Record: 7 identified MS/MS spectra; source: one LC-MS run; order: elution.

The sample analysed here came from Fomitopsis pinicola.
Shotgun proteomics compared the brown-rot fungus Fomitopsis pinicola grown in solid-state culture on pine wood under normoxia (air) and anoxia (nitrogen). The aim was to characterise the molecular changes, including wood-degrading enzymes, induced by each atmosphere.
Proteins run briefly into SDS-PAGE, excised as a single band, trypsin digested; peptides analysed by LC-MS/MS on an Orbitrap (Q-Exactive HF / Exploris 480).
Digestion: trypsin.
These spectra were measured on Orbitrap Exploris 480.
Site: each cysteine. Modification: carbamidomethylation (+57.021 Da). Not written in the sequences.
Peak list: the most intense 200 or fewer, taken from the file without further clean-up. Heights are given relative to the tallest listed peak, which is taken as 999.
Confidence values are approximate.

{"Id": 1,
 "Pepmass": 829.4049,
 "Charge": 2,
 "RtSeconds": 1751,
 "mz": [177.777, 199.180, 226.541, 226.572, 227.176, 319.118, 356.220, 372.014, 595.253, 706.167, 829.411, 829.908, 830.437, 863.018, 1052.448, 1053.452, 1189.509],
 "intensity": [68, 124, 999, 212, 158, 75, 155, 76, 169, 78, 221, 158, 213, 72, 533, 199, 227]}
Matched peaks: y10 (1052.448) | y11 (1189.509) | parent++ (829.411) | y10 M+1 (1053.452) | y11++ (595.253) | b2 (227.176) | parent++ M+1 (829.908) | b3 (356.220) | a2 (199.180)
Peptide: LLELHGESTDETGTR
Probability: 0.90
Could also be: none close
Chemical formula: C68H112N20O28 | Calculated monoisotopic mass: 1656.7955 Da | Share of listed intensity explained: 52%

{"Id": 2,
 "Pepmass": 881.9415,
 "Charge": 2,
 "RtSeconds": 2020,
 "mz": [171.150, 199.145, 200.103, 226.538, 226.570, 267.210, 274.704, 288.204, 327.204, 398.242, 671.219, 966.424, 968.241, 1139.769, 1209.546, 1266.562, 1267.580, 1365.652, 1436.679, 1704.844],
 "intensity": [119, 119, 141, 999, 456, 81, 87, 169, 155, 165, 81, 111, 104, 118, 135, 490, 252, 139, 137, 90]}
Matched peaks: y12 (1266.562) | y2 (288.204) | b4 (398.242) | b3 (327.204) | int. QA (200.103) | y13 (1365.652) | y14 (1436.679) | y11 (1209.546) | a2 (171.150) | b2 (199.145) | y8 (966.424)
Peptide: VVQAVGGSVQSTCSDIR
Probability: 0.90
Could also be: none close
Chemical formula: C71H123N23O27S | Calculated monoisotopic mass: 1761.8679 Da | Share of listed intensity explained: 45%

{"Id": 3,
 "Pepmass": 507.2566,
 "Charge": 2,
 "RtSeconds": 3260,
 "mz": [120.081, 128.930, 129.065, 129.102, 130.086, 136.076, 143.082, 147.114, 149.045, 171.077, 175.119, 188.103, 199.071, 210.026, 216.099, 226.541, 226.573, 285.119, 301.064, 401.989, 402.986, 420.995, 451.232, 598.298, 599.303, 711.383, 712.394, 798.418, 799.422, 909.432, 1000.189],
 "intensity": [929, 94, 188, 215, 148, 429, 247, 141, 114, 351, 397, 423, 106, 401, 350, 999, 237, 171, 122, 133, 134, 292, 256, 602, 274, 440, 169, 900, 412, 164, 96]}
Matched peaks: imm. F (120.081) | y6 (798.418) | y4 (598.298) | y5 (711.383) | a2 (188.103) | y6 M+1 (799.422) | y1 (175.119) | b2 (216.099) | y4 M+1 (599.303) | y3 (451.232) | b3-H2O (285.119) | b2-NH3 (199.071)
Peptide: NTSLFFER
Probability: 0.99
Could also be: none close
Chemical formula: C46H68N12O14 | Calculated monoisotopic mass: 1012.4978 Da | Share of listed intensity explained: 53% | Source protein: NAD-binding protein (FOMPIDRAFT_118521, S8E0G7)

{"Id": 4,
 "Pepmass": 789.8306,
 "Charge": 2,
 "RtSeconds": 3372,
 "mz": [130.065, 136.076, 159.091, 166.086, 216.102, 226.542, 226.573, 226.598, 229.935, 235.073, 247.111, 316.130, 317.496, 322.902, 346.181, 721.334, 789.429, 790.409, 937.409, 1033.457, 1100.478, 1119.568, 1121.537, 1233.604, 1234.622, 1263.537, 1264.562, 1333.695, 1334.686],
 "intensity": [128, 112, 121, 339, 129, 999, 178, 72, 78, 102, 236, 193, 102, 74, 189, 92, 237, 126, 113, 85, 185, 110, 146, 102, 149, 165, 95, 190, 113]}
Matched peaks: b2 (316.130) | y10 (1100.478) | y11 (1263.537) | imm. W (159.091) | y9 (937.409) | imm. Y (136.076) | y7 (721.334)
Peptide: WEYYTDMGAEGTR
Probability: 0.90
Could also be: none close
Chemical formula: C69H95N17O24S | Calculated monoisotopic mass: 1577.6457 Da | Share of listed intensity explained: 20% | Source protein: coproporphyrinogen oxidase (FOMPIDRAFT_1025739, S8FAB7)

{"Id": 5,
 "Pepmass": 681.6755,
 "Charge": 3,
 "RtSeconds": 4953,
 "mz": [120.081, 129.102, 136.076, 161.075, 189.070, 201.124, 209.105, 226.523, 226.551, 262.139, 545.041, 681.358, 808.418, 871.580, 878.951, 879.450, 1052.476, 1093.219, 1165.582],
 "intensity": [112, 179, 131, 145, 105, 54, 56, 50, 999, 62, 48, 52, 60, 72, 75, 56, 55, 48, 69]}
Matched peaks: y1-H2O (129.102) | a2 (161.075) | imm. Y (136.076) | imm. F (120.081) | b2 (189.070) | y10 (1165.582) | y2 (262.139) | y7 (808.418) | y9 (1052.476)
Peptide: GMVTDVFKLEDYQAALDK
Probability: 0.90
Could also be: none close
Chemical formula: C91H143N21O30S | Calculated monoisotopic mass: 2042.0030 Da | Share of listed intensity explained: 38%

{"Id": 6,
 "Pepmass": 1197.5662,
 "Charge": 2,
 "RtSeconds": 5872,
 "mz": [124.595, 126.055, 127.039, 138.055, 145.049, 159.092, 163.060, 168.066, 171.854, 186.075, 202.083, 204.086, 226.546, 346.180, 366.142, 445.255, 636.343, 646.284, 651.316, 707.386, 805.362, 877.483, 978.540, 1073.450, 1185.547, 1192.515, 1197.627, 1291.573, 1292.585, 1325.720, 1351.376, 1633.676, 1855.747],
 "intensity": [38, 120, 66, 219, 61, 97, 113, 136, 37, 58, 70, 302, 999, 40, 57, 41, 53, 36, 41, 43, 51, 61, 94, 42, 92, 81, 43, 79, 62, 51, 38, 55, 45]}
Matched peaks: imm. W (159.092) | y11 (1192.515) | y12 (1291.573) | b2 (202.083) | y12 M+1 (1292.585) | y4 (445.255) | y3 (346.180) | y12++ (646.284)
Peptide: SNIWFIDNIVEEESGTDVGNR
Probability: 0.90
Could also be: none close
Chemical formula: C103H156N28O38 | Calculated monoisotopic mass: 2393.1135 Da | Share of listed intensity explained: 15% | Source protein: Dolichyl-phosphate-mannose--protein mannosyltransferase (FOMPIDRAFT_1162813, S8FH73)

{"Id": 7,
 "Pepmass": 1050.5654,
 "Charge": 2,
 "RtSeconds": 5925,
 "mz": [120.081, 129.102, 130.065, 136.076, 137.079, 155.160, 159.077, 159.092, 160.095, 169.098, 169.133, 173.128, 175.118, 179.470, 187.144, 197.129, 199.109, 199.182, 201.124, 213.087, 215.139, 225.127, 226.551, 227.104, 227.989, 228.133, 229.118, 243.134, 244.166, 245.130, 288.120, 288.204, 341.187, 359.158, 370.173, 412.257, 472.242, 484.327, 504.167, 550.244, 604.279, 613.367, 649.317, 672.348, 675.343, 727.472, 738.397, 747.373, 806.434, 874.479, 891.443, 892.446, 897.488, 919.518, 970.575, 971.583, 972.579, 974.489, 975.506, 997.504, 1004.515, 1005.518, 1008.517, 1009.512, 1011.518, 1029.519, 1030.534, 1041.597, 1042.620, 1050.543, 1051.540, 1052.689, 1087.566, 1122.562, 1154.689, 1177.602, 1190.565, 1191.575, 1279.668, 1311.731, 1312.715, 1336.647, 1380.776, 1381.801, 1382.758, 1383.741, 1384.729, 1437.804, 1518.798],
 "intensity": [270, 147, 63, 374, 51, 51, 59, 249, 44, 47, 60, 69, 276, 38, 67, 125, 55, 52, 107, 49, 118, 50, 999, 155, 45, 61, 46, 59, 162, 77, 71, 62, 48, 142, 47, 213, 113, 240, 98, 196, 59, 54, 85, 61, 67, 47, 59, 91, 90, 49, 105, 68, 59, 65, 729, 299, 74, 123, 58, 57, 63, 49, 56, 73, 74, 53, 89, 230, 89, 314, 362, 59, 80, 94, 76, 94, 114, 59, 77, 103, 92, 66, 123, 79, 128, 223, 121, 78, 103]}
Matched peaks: imm. Y (136.076) | y4 (412.257) | y2 (244.166) | y1-H2O (129.102) | b4 (359.158) | y10 (974.489) | b5 (472.242) | b13 (1312.715) | y16-NH3++ (806.434) | b3 (288.120) | imm. Y M+1 (137.079)
Peptide: DTAAIIVETVLGEGGYVPAPK
Probability: 0.90
Could also be: none close
Chemical formula: C95H154N22O31 | Calculated monoisotopic mass: 2099.1150 Da | Share of listed intensity explained: 15% | Source protein: 4-aminobutyrate aminotransferase (FOMPIDRAFT_38932, S8G2K4)